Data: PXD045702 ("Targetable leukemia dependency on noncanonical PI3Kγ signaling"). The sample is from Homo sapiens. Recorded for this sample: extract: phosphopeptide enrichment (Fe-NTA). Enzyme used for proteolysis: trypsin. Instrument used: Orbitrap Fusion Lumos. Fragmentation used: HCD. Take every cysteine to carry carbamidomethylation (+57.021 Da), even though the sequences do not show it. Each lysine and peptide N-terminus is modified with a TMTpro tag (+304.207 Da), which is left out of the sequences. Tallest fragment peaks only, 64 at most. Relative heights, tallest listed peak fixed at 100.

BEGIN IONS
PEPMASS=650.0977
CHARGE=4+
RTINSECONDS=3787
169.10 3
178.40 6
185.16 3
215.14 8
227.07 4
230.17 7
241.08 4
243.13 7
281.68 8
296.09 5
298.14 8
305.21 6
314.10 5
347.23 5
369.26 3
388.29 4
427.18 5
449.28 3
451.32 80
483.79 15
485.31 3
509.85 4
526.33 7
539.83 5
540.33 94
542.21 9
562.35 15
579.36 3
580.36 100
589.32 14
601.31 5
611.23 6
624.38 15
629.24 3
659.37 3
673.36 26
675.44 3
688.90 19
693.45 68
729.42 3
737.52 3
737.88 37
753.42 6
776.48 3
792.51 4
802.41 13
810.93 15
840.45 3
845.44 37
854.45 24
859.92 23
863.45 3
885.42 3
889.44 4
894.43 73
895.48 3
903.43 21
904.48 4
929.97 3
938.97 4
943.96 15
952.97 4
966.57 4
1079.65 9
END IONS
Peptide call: KCS[+79.9663]LPAEEDSVLEK
Confidence in the match: 99%
Modifications: phosphorylation on S3; Chemical formula: C91[13C]21H189N20[15N]6O38PS; Precursor mass error: -0.9 ppm; Share of listed intensity explained: 84%; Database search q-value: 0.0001; Protein match: Microtubule-associated protein 4 (MAP4, P27816); Measured neutral mass: 2596.362 Da; Order not fixed by the main ion series: S3-L4, P5-A6
Assigned peaks:
| m/z | ion |
|---|---|
| 169.10 | internal PA |
| 215.14 | internal LE-CO |
| 243.13 | internal LE |
| 281.68 | y_2-H2O^2 |
| 298.14 | internal PAE |
| 305.21 | intact tag |
| 347.23 | y_3^2 |
| 369.26 | b_1^2 |
| 427.18 | internal PAEE |
| 449.28 | b_2^2 |
| 451.32 | y_1 |
| 483.79 | b_3-H3PO4^2 |
| 540.33 | b_4-H3PO4^2 |
| 542.21 | internal PAEED |
| 562.35 | y_2-H2O |
| 580.36 | y_2 |
| 589.32 | b_4^2 |
| 624.38 | b_6-H3PO4^2 |
| 629.24 | internal PAEEDS |
| 673.36 | b_6^2 |
| 675.44 | y_3-H2O |
| 688.90 | b_7-H3PO4^2 |
| 693.45 | y_3 |
| 737.52 | b_1 |
| 737.88 | b_7^2 |
| 753.42 | b_8-H3PO4^2 |
| 792.51 | y_4 |
| 802.41 | b_8^2 |
| 810.93 | b_9-H3PO4^2 |
| 854.45 | b_10-H3PO4^2 |
| 859.92 | b_9^2 |
| 894.43 | b_10-H2O^2 |
| 903.43 | b_10^2 |
| 943.96 | b_11-H2O^2 |
| 952.97 | b_11^2 |
| 966.57 | b_3-H3PO4 |
| 1079.65 | b_4-H3PO4 |